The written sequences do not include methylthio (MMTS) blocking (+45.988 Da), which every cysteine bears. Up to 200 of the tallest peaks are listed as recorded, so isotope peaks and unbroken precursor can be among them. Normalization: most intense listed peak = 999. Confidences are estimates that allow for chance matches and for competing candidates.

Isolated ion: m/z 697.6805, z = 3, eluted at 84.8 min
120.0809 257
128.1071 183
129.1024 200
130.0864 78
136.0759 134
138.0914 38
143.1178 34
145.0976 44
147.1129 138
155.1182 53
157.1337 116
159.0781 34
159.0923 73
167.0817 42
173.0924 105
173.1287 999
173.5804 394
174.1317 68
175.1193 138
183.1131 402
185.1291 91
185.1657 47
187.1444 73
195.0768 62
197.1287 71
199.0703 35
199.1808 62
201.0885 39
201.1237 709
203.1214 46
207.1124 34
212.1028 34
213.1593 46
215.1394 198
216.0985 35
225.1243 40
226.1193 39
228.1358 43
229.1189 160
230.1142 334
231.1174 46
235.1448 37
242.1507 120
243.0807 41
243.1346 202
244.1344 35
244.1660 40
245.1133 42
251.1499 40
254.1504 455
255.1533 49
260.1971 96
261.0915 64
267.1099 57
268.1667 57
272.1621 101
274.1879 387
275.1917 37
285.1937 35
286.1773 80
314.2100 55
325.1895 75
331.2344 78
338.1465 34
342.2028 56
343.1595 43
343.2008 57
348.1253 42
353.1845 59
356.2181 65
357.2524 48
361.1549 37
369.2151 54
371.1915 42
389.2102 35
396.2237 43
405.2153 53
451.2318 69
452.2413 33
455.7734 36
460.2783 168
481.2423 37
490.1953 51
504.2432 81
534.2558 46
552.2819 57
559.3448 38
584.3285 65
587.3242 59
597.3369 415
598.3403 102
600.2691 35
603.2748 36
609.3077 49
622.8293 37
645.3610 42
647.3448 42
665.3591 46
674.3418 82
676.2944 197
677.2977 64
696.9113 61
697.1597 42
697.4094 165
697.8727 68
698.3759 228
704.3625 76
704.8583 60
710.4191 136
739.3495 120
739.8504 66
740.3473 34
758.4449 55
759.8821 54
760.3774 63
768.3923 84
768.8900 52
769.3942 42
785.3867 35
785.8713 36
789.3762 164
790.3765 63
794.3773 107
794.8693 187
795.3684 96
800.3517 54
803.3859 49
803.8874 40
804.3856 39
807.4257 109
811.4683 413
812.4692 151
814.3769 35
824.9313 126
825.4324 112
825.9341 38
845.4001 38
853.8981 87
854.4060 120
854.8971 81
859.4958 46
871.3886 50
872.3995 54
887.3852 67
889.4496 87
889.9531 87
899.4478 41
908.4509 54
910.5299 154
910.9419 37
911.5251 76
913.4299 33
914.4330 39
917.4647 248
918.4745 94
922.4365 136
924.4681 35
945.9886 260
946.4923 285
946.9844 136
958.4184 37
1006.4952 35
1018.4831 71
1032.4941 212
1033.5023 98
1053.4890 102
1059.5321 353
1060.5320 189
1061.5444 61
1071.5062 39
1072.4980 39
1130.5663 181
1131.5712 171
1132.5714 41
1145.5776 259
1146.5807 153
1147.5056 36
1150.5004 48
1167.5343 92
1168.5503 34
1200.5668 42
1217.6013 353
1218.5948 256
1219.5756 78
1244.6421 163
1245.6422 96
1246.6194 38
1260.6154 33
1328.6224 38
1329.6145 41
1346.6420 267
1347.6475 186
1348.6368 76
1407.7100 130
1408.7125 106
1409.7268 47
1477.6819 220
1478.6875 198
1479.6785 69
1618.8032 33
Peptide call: VTALTQMESACVTIHEALK
Assignment confidence: very high, 99%
Also possible: none in contention
PTMs: only the fixed ones
Chemical formula: C88H151N23O29S3
Precursor mass error: -0.6 ppm
Share of listed intensity explained: 53%
Protein: Transmembrane emp24 domain-containing protein 3 (Tmed3, Q78IS1)
Position in protein: 138-156
Residues whose order the peaks leave open: V1-T2
Peak annotations:
147.1129  y(1)
260.1971  y(2)
331.2344  y(3)
460.2783  y(4)
597.3369  y(5)
710.4191  y(6)
811.4683  y(7)
910.5299  y(8)
455.7734  y(8) 2+
1059.5321  y(9)
1130.5663  y(10)
1217.6013  y(11)
609.3077  y(11) 2+
1346.6420  y(12)
1477.6819  y(13)
739.3495  y(13) 2+
803.3859  y(14) 2+
853.8981  y(15) 2+
201.1237  b(2)
272.1621  b(3)
1032.4941  b(10)
129.1024  y(1)-H2O
130.0864  y(1)-NH3
314.2100  y(3)-NH3
1200.5668  y(11)-NH3
1328.6224  y(12)-H2O
1329.6145  y(12)-NH3
794.3773  y(14)-H2O 2+
794.8693  y(14)-NH3 2+
845.4001  y(15)-NH3 2+
183.1131  b(2)-H2O
254.1504  b(3)-H2O
872.3995  b(16)-NH3 2+
173.1287  a(2)
244.1660  a(3)
145.0976  internal-TA-CO
157.1337  internal-AL-CO
159.0781  internal-SA
173.0924  internal-TA
185.1291  internal-AL
187.1444  internal-LT-CO
197.1287  internal-LT-H2O
201.0885  internal-EA
212.1028  internal-TQ-H2O
215.1394  internal-LT
230.1142  internal-TQ
243.0807  internal-ME-H2O
251.1499  internal-IH
261.0915  internal-ME
267.1099  internal-HE
268.1667  internal-TAL-H2O
286.1773  internal-TAL
325.1895  internal-LTQ-H2O
338.1465  internal-HEA
343.2008  internal-LTQ
348.1253  internal-MES
361.1549  internal-TQM
451.2318  internal-IHEA
481.2423  internal-TIHE
490.1953  internal-TQME
174.1317  a(2) M+1
231.1174  internal-TQ M+1
255.1533  b(3)-H2O M+1
598.3403  y(5) M+1
739.8504  y(13) 2+ M+1
740.3473  y(13) 2+ M+2
795.3684  y(14)-NH3 2+ M+1
803.8874  y(14) 2+ M+1
804.3856  y(14) 2+ M+2
812.4692  y(7) M+1
854.4060  y(15) 2+ M+1
911.5251  y(8) M+1
1033.5023  b(10) M+1
1060.5320  y(9) M+1
1061.5444  y(9) M+2
1131.5712  y(10) M+1
1132.5714  y(10) M+2
1218.5948  y(11) M+1
1347.6475  y(12) M+1
1478.6875  y(13) M+1
1479.6785  y(13) M+2

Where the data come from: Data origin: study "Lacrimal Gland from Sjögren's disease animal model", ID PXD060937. Sample: Mus musculus. Sample details: material: lacrimal gland; strain: BALB/c; health: healthy control; time: 38 weeks of age; extract: urea lysate, S-Trap tryptic digest. Enzyme used for proteolysis: trypsin. The instrument was Orbitrap Fusion ETD, and the fragmentation method was HCD.